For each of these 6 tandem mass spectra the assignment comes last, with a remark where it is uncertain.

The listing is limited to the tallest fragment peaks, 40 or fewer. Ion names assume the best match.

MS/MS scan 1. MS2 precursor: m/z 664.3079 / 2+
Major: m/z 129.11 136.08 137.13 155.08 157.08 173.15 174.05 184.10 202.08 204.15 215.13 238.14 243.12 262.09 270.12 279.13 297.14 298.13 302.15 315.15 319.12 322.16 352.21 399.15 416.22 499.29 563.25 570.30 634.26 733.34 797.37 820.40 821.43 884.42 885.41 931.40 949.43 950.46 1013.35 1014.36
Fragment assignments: 136.08 Imm-Y, 155.08 y1, 174.05 a2, 184.10 b2-18, 202.08 b2, 297.14 b3-18, 302.15 y2, 315.15 b3, 399.15 y6^2 or y3-17, 416.22 y3, 563.25 y4, 634.26 y5, 797.37 y6, 884.42 y7, 885.41 y7 13C, 1013.35 y8, 1014.36 y8 13C
Interpretation: NSLESYAFNM[Oxidation]K[Label:13C(6)15N(2)]
Confidence: 99%
Chemical formula: C51[13C]6H86N12[15N]2O20S; From protein: Heat shock cognate 71 kDa protein (HSPA8, P11142); Order not shown by the fragments: N1-S2

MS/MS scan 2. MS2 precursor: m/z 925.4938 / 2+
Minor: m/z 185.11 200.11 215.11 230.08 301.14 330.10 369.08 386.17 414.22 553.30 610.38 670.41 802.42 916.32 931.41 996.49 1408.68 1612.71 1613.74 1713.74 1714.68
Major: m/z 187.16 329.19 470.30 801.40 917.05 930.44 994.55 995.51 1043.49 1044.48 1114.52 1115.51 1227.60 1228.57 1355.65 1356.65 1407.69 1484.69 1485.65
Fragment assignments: 185.11 y1, 470.30 y4, 670.41 y6, 801.40 y7, 802.42 y7 13C, 916.32 precursor-18^2, 930.44 y8, 931.41 y8 13C, 1043.49 y9, 1044.48 y9 13C, 1114.52 y10, 1115.51 y10 13C, 1227.60 y11, 1228.57 y11 13C, 1355.65 y12, 1356.65 y12 13C, 1484.69 y13, 1485.65 y13 13C, 1612.71 y14, 1613.74 y14 13C, 1713.74 y15, 1714.68 y15 13C
Interpretation: K[Label:13C(6)15N(2)]TQEQLALEMAELTAR[Label:13C(6)15N(4)]
Confidence: 99%
Chemical formula: C65[13C]12H134N16[15N]6O27S; From protein: Moesin (MSN, P26038); Order not shown by the fragments: A11-E12, L13-A15

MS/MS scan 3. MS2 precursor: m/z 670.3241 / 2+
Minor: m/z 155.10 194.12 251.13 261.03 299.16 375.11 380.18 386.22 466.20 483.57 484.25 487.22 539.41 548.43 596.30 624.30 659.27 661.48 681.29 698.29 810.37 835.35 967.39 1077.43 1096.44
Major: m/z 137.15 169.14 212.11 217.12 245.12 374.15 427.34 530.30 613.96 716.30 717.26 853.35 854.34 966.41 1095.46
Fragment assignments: 137.15 y1-18, 155.10 y1, 194.12 y2-18, 212.11 y2, 217.12 a2, 245.12 b2, 299.16 y3, 374.15 b3, 375.11 b3 13C, 386.22 y4, 427.34 y9^2, 487.22 b4, 530.30 y6, 539.41 y11-18^2, 548.43 y11^2, 596.30 a5, 613.96 y12^2, 624.30 b5, 659.27 y7, 661.48 precursor-18^2, 681.29 b6, 698.29 y8-18, 716.30 y8, 717.26 y8 13C, 810.37 b7, 835.35 y9-18, 853.35 y9, 854.34 y9 13C, 966.41 y10, 967.39 y10 13C, 1077.43 y11-18, 1095.46 y11, 1096.44 y11 13C
Interpretation: LMELHGEGSSSGK[Label:13C(6)15N(2)]
Confidence: 99%
Chemical formula: C48[13C]6H90N14[15N]2O21S; From protein: Small ribosomal subunit protein eS1 (RPS3A, P61247); Order not shown by the fragments: G8-S9

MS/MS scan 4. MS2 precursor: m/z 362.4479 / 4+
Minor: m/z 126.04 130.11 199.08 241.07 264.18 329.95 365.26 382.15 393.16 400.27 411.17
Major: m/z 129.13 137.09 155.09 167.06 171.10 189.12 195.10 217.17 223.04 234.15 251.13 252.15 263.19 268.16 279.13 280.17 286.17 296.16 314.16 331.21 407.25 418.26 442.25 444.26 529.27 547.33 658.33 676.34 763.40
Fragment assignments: 137.09 y1-18, 155.09 y1, 234.15 y2-18, 252.15 y2, 263.19 b2-17, 280.17 b2, 382.15 y6^2, 400.27 y3-18, 418.26 y3, 529.27 y4-18, 547.33 y4, 658.33 y5-18 or y10-18^2, 676.34 y5, 763.40 y6
Interpretation: IR[Label:13C(6)15N(4)]FQESEER[Label:13C(6)15N(4)]PK[Label:13C(6)15N(2)]
Confidence: 99%
Chemical formula: C43[13C]18H99N9[15N]10O20; From protein: Heat shock 70 kDa protein 4 (HSPA4, P34932); Order not shown by the fragments: I1-R2, F3-E5

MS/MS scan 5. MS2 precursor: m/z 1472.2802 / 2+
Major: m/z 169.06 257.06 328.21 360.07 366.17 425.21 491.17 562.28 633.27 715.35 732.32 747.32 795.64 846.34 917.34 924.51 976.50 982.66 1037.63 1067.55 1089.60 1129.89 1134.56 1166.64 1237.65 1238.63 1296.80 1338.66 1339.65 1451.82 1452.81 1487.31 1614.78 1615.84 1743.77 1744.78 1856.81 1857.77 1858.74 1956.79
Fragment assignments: none
Interpretation: unassigned

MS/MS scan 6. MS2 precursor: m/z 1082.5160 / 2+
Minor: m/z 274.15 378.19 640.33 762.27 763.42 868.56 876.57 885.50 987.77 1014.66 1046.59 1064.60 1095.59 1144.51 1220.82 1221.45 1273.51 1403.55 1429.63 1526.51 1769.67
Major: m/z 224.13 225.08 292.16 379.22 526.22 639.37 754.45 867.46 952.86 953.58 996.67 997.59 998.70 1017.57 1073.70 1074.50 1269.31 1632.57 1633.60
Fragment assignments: 274.15 y2-18, 292.16 y2, 378.19 b4-18, 379.22 y3, 526.22 y4, 639.37 y5, 640.33 y5 13C, 754.45 y6, 762.27 b7, 867.46 y7, 952.86 y15^2, 996.67 y16^2, 1073.70 precursor-18^2, 1144.51 y9, 1273.51 y10, 1632.57 y13
Interpretation: GDSK[Label:13C(6)15N(2)]K[Label:13C(6)15N(2)]DDEENYLDLFSHK[Label:13C(6)15N(2)]
Confidence: 99%
Chemical formula: C74[13C]18H138N18[15N]6O35; From protein: KH domain-containing, RNA-binding, signal transduction-associated protein 1 (KHDRBS1, Q07666); Order not shown by the fragments: G1-D2, N10-Y11, H17-K18

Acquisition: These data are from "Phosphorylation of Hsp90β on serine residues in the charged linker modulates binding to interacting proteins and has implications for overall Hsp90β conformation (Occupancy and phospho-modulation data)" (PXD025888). Biological source: Homo sapiens. Acquisition was done on Orbitrap Fusion. Fragments were measured at unit resolution, so match them within 0.5 m/z.